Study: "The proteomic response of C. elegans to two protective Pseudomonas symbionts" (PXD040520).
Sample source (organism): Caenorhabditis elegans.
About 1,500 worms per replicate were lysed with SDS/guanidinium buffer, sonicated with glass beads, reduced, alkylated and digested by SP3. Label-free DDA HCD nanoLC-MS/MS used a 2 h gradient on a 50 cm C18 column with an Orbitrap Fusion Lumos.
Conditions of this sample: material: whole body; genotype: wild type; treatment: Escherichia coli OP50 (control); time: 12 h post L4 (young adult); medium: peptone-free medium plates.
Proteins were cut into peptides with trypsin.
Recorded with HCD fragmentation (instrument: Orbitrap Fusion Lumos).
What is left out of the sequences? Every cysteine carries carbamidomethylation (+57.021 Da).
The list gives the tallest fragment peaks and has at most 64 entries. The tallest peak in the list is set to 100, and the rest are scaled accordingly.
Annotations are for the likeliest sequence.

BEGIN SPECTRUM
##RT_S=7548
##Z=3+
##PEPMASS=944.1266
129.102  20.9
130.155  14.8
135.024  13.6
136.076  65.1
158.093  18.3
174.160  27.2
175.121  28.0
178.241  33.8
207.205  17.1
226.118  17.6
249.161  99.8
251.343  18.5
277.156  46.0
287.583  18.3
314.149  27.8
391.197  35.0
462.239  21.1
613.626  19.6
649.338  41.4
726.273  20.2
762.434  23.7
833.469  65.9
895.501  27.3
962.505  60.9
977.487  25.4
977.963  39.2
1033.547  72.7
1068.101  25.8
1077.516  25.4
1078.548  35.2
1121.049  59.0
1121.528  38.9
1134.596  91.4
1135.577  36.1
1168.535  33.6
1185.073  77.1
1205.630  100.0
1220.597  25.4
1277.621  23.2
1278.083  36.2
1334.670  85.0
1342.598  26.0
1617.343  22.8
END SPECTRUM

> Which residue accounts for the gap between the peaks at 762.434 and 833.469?
The peaks are 71.035 apart, matching alanine (A) with residue mass 71.037.

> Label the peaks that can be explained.
y1 +R: 175.121
y5: 649.338
y6 +I: 762.434
y7 +A: 833.469
y8 +E: 962.505
y9 +A: 1033.547
y10 +T: 1134.596
y11 +A: 1205.630
y12 +E: 1334.670
y17^2+: 977.487
y19^2+ +SL: 1077.516
y20^2+ +S: 1121.049
y22^2+ +GA: 1185.073
y23^2+ +A: 1220.597
y24^2+ +N: 1277.621
b2 +LY: 277.156
b3 +N: 391.197
b4 +A: 462.239
y1-NH3: 158.093
b11-H2O: 1121.528
a2: 249.161
internal-NAGA: 314.149
imm. Y: 136.076

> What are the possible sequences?
LYNAGASSLDFDNKEATAEAINNFVR [secure, 99%]

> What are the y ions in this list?
y1, y5, y6, y7, y8, y9, y10, y11, y12, y17, y19, y20, y22, y23 and y24.

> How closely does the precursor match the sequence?
The calculated value is m/z 944.1263, and the resulting error is +0.4 ppm.

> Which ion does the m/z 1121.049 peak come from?
The ion y20^2+ gives the peak at m/z 1121.049; it corresponds to the last 20 residues (SSLDFDNKEATAEAINNFVR), charge 2+.

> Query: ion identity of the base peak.
What appears at m/z 1205.630 is y11, namely the last 11 residues (ATAEAINNFVR), charge 1+.